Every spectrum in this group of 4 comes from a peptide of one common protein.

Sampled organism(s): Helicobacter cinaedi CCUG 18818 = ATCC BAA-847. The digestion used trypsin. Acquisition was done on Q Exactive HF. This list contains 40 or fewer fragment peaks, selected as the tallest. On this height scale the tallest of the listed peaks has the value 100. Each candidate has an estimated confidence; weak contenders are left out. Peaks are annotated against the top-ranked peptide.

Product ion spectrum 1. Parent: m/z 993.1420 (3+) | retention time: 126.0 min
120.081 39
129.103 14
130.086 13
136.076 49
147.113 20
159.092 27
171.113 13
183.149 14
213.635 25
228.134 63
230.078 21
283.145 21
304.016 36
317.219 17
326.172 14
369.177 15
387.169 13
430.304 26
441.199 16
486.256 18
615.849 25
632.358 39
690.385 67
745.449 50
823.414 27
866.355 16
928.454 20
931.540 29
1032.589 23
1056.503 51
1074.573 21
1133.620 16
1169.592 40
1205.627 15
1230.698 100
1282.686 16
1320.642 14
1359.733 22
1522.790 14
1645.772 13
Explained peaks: 120.081 [Imm-F]; 129.103 [y1-H2O]; 130.086 [y1-NH3]; 136.076 [Imm-Y]; 147.113 [y1]; 159.092 [Imm-W]; 171.113 [LG internal]; 230.078 [b2]; 317.219 [y3]; 430.304 [y4]; 486.256 [PTTSV internal]; 615.849 [y12++]; 632.358 [y6]; 745.449 [y7]; 866.355 [b8]; 931.540 [y9]; 1032.589 [y10]; 1133.620 [y11]; 1230.698 [y12]; 1359.733 [y13]; 1522.790 [y14]
Rank 1: NDDSLSYAWQQFYEPTTSVISDLGIK
Assignment confidence: confident, 99%
Next best: none in contention

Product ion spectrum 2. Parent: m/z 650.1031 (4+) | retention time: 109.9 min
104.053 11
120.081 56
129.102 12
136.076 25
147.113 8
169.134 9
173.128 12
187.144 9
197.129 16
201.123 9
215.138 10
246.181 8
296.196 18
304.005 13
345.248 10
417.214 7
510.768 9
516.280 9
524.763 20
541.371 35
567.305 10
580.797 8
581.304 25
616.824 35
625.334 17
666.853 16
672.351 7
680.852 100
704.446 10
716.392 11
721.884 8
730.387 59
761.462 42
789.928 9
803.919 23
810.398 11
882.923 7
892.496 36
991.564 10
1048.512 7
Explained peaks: 104.053 [Imm-M]; 120.081 [Imm-F]; 129.102 [y1-H2O]; 136.076 [Imm-Y]; 147.113 [y1]; 169.134 [PV-CO internal]; 173.128 [y3++]; 197.129 [PV internal]; 201.123 [b2]; 246.181 [y2]; 296.196 [PVV internal]; 345.248 [y3]; 417.214 [GYPV internal]; 524.763 [b11++]; 541.371 [y5]; 581.304 [b12++]; 616.824 [b13++]; 625.334 [y24++++]; 680.852 [b14++]; 730.387 [b15++]; 761.462 [y7]; 803.919 [b16++]; 892.496 [y8]; 991.564 [y9]; 1048.512 [b11]
Rank 1: VTTTGHSLGGHLAQVFVMGYPVVVK
Assignment confidence: confident, 99%
Next best: none in contention

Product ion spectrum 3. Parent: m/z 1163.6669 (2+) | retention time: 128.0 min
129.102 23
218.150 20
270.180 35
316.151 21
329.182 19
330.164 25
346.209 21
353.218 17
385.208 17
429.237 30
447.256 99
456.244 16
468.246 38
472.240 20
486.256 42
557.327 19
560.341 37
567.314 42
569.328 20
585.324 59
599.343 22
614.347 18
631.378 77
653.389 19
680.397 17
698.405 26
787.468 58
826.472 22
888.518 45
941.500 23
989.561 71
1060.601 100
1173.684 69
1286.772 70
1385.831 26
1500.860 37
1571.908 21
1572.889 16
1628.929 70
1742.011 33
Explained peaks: 129.102 [a2]; 218.150 [y2]; 270.180 [b3]; 316.151 [TDV internal]; 329.182 [y3-NH3]; 330.164 [LTD internal]; 346.209 [y3]; 353.218 [b4-H2O]; 385.208 [DVLG internal]; 429.237 [VLTD internal]; 447.256 [y4]; 468.246 [b5-H2O]; 486.256 [b5]; 557.327 [a6]; 560.341 [y5]; 567.314 [b6-H2O]; 585.324 [b6]; 614.347 [y6-NH3]; 631.378 [y6]; 680.397 [b7-H2O]; 698.405 [b7]; 787.468 [y8]; 826.472 [b9]; 888.518 [y9]; 941.500 [b10]; 989.561 [y10]; 1060.601 [y11]; 1173.684 [y12]; 1286.772 [y13]; 1385.831 [y14]; 1500.860 [y15]; 1571.908 [y16]; 1628.929 [y17]; 1742.011 [y18]
Rank 1: GVLTDVLGADVLLATTGVAITQAK
Assignment confidence: confident, 99%
Next best: none in contention

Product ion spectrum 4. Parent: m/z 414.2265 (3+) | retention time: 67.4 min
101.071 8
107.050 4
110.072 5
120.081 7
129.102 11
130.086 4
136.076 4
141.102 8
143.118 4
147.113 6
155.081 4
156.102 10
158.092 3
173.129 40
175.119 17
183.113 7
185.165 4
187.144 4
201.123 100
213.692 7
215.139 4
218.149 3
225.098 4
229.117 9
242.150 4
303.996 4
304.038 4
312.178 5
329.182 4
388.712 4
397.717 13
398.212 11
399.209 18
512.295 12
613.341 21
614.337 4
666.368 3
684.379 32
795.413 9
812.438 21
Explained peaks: 101.071 [Imm-Q]; 110.072 [Imm-H]; 158.092 [y1-NH3]; 175.119 [y1]; 187.144 [TL-CO internal]; 201.123 [a2]; 215.139 [TL internal]; 225.098 [SH internal]; 229.117 [b2]; 242.150 [LQ internal]; 312.178 [y2]; 329.182 [SLQ internal]; 397.717 [y7-H2O++]; 398.212 [y7-NH3++]; 399.209 [y3]; 512.295 [y4]; 613.341 [y5]; 666.368 [y6-H2O]; 684.379 [y6]; 795.413 [y7-NH3]; 812.438 [y7]
Rank 1: DISLQATLSHR
Assignment confidence: confident, 99%
Next best: none in contention

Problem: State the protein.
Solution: Fungal lipase-like domain-containing protein (HCBAA847_1570, A0AAI8MNJ7).

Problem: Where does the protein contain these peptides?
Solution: DISLQATLSHR (101-111), GVLTDVLGADVLLATTGVAITQAK (171-194), VTTTGHSLGGHLAQVFVMGYPVVVK (251-275), NDDSLSYAWQQFYEPTTSVISDLGIK (389-414).

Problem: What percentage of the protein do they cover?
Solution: 86 of its 805 residues (11%).